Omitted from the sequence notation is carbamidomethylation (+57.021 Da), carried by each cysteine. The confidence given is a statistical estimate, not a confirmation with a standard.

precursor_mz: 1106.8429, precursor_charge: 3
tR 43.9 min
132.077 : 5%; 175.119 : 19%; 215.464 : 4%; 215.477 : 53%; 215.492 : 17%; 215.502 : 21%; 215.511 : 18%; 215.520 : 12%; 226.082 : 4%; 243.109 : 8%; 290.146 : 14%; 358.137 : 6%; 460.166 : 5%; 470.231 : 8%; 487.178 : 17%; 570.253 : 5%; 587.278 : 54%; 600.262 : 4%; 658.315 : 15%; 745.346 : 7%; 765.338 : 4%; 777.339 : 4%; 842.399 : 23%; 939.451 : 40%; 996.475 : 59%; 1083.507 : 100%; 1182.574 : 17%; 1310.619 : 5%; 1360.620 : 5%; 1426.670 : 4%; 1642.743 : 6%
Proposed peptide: NQDEINKNVM[Oxidation]SAFGLTDDQVSGPPSAPAEDR, 99%
PTMs: oxidation on M10
Chemical formula: C137H216N40O54S
Calculated mass: 3317.5106 Da
Error: -1.1 ppm
Matched intensity: 73%
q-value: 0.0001
Protein: Protein TFG (TFG, Q92734)
Organism: Homo sapiens
Measured neutral mass: 3317.507 Da
Residues the ladder does not order: N1-Q2, N6-K7, N8-A12, F13-Q19, P27-E29
Peak assignments: {"175.119": "y1", "290.146": "y2", "587.278": "y5", "658.315": "y6", "745.346": "y7", "939.451": "y9", "470.231": "y9²⁺", "996.475": "y10", "1083.507": "y11", "1182.574": "y12", "243.109": "b2", "358.137": "b3", "487.178": "b4", "600.262": "b5", "842.399": "b7", "1360.620": "b12", "570.253": "y5-NH3", "226.082": "b2-NH3", "460.166": "int(TDDQ)"}

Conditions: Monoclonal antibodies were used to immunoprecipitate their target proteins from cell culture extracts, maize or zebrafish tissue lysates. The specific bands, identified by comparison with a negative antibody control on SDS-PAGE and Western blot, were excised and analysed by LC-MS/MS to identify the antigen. Conditions of this sample: material: SDS-PAGE gel band of immunoprecipitate; treatment: immunoprecipitation with monoclonal antibody; extract: antibody pull-down, in-gel digest. Protease for the digest: trypsin. Fragmentation | HCD.